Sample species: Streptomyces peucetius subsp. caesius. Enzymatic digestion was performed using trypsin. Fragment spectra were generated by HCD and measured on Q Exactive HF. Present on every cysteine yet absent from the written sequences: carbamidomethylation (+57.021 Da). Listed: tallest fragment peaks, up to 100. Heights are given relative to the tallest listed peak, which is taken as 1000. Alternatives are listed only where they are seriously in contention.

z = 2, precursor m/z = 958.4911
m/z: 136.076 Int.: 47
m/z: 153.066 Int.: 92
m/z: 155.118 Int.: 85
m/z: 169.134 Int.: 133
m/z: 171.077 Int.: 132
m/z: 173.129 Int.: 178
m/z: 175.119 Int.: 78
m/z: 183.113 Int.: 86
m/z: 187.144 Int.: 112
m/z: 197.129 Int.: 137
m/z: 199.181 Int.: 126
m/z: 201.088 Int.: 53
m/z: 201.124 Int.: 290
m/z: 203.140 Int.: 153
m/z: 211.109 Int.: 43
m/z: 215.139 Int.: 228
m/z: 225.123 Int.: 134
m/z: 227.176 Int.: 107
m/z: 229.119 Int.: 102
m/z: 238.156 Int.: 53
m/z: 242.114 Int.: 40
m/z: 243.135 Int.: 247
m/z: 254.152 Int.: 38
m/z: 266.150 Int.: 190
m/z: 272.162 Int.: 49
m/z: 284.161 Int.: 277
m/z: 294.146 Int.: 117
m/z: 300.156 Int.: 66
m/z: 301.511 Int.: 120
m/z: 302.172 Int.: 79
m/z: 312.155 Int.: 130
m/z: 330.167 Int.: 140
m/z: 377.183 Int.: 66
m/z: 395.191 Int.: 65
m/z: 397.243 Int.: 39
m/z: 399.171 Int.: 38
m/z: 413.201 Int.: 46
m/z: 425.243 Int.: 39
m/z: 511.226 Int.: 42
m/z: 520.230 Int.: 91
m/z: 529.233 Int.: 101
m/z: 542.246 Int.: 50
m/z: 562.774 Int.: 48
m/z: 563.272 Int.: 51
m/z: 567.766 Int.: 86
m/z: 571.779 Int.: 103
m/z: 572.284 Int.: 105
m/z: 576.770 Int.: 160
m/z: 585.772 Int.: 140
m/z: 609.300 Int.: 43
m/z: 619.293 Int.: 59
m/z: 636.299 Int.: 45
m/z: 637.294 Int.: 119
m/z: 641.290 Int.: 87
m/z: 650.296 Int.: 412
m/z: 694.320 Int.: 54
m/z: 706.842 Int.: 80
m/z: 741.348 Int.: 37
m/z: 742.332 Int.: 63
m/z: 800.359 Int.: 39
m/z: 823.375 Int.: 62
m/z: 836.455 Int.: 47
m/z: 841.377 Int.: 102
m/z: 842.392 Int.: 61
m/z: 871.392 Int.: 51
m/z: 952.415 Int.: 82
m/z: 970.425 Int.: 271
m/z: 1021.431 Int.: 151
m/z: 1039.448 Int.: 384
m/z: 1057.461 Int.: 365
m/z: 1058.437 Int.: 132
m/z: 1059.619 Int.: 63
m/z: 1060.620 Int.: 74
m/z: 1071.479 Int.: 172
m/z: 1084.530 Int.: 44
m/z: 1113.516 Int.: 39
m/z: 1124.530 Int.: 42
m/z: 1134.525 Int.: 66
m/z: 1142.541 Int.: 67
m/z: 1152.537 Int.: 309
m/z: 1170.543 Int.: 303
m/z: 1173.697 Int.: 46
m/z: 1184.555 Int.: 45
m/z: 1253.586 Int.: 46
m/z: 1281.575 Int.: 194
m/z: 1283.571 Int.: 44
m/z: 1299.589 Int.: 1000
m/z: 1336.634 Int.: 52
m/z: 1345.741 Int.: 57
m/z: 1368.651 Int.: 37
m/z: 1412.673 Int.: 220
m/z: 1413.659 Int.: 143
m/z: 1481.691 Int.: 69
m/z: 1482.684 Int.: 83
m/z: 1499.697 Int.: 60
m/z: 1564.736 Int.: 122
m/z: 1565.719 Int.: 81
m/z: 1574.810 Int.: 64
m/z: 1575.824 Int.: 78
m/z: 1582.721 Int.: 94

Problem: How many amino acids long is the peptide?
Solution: 18 residues in total.

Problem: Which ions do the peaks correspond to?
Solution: 187.144 is int. TL-28; 197.129 is int. TL-18; 199.181 is int. LL-28; 201.088 is int. AE; 201.124 is a_2; 203.140 is y_2; 211.109 is b_2-18; 215.139 is int. TL; 225.123 is int. IE-18; 227.176 is int. LL; 229.119 is b_2; 243.135 is int. IE; 272.162 is a_3; 284.161 is int. LST-18; 300.156 is b_3; 302.172 is int. LST; 312.155 is int. ESI-18; 330.167 is int. ESI; 520.230 is b_10-18^2+; 529.233 is b_10^2+; 576.770 is b_11-18^2+; 585.772 is b_11^2+; 609.300 is a_6; 619.293 is b_6-18; 637.294 is b_6; 641.290 is b_12-18^2+; 650.296 is b_12^2+; 694.320 is b_7; 706.842 is b_13^2+; 741.348 is b_14-18^2+; 823.375 is b_8-18; 841.377 is b_8; 952.415 is b_9-18; 970.425 is b_9; 1039.448 is b_10-18; 1057.461 is b_10; 1152.537 is b_11-18; 1170.543 is b_11; 1281.575 is b_12-18; 1299.589 is b_12; 1412.673 is b_13; 1481.691 is b_14-18; 1482.684 is b_14-18 isotope; 1499.697 is b_14; 1582.721 is b_15-18

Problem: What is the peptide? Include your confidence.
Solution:
1. EVAEAHGFESIELSTLLA, 0.99

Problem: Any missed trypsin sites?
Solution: None.

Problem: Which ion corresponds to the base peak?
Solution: m/z 1299.589 is identified as b_12, representing the first 12 residues (EVAEAHGFESIE), charge 1+.

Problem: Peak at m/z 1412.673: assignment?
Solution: The ion observed at m/z 1412.673 is b_13. It represents the first 13 residues (EVAEAHGFESIEL), charge 1+.